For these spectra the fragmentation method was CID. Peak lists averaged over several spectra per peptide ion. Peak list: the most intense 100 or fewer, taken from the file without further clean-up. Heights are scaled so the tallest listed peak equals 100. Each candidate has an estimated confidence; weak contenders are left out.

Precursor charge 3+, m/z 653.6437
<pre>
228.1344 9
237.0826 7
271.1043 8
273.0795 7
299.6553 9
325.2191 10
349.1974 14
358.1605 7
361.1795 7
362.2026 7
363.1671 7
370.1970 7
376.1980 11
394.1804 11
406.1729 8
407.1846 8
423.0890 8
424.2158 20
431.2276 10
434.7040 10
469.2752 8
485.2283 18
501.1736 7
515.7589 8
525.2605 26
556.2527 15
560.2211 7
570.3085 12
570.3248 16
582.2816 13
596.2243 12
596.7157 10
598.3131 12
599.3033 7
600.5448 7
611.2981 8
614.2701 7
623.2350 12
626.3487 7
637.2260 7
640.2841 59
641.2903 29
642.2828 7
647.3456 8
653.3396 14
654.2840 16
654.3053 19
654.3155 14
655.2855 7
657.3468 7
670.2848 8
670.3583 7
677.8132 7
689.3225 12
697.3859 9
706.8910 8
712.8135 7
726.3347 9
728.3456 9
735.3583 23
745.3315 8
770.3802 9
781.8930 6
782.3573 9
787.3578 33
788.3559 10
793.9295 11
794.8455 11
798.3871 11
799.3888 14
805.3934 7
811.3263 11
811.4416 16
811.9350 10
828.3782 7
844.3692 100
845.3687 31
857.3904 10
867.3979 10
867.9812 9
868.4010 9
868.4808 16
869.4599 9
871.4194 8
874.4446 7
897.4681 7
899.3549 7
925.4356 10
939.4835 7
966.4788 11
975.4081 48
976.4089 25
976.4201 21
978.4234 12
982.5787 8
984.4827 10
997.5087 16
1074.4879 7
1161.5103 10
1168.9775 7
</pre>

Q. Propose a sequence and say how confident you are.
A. AAINDIAESVMGFN[Deamidated]TNYK [near certain, 99%]

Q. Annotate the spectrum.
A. 370.1970 -> b4; 394.1804 -> y6^2+; 407.1846 -> y3-17; 424.2158 -> y3; 485.2283 -> b5; 525.2605 -> y4; 570.3085 -> a6; 598.3131 -> b6; 640.2841 -> y5; 641.2903 -> y5 iso1; 642.2828 -> y5 iso2; 787.3578 -> y6; 788.3559 -> y6 iso1; 798.3871 -> b8; 844.3692 -> y7; 845.3687 -> y7 iso1; 867.3979 -> b9-18; 868.4010 -> b9-18 iso1; 966.4788 -> b10-18; 975.4081 -> y8; 976.4089 -> y8 iso1; 976.4201 -> y8 iso1; 984.4827 -> b10; 1074.4879 -> y9; 1161.5103 -> y10

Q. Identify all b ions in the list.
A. b4, b5, b6, b8 and b10.